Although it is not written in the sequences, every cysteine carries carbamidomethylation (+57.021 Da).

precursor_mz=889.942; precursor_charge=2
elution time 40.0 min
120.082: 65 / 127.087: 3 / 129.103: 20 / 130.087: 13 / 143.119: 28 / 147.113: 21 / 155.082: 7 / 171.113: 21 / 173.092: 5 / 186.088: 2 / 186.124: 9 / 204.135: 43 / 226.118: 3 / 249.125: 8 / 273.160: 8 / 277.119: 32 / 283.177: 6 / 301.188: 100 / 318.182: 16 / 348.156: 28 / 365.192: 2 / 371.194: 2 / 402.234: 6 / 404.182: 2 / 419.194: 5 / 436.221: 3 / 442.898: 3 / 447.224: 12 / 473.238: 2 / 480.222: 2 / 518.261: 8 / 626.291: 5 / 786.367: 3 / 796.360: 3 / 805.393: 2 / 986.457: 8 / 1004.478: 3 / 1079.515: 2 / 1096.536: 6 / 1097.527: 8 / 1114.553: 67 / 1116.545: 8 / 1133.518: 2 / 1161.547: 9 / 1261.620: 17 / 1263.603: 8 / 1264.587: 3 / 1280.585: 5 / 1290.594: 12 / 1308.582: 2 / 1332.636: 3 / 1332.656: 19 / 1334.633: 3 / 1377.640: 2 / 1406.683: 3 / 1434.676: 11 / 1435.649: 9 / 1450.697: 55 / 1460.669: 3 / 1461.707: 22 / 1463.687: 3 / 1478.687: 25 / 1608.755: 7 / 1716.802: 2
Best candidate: AVFEAFPQRDESTPGK
Conf.: confident
Elemental formula: C79H119N21O26
Theoretical neutral mass: 1777.8635 Da
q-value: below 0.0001
From protein: Leucine Rich Repeat protein (FUT82_15790, A0A0B7H2V0)
Residues: 228-243
Measured neutral mass: 1777.869 Da
Stretches of unproven order: A1-V2, P7-S12
Matched peaks: 301.188 is y3, 1114.553 is y10, 120.082 is F immonium, 1450.697 is a13, 204.135 is y2, 277.119 is int FE, 143.119 is a2, 348.156 is int FEA, 1478.687 is b13, 1461.707 is y13, 147.113 is y1, 171.113 is b2, 129.103 is y1-H2O, 1332.656 is y12, 1261.620 is y11, 318.182 is b3, 130.087 is y1-NH3, 447.224 is b4, 186.124 is y2-H2O, 249.125 is int FE-CO, 518.261 is b5, 1097.527 is y10-NH3, 155.082 is int PG, 1608.755 is y14, 402.234 is y4, 283.177 is y3-H2O, 1096.536 is y10-H2O, 626.291 is int PQRDE, 127.087 is int PG-CO, 1460.669 is b13-H2O, 436.221 is y8-H2O++, 226.118 is int PQ, 1377.640 is b12

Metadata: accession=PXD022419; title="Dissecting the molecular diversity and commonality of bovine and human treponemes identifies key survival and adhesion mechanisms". The sample: material: cell pellet. Digestion protease: trypsin. Instrument | Q Exactive.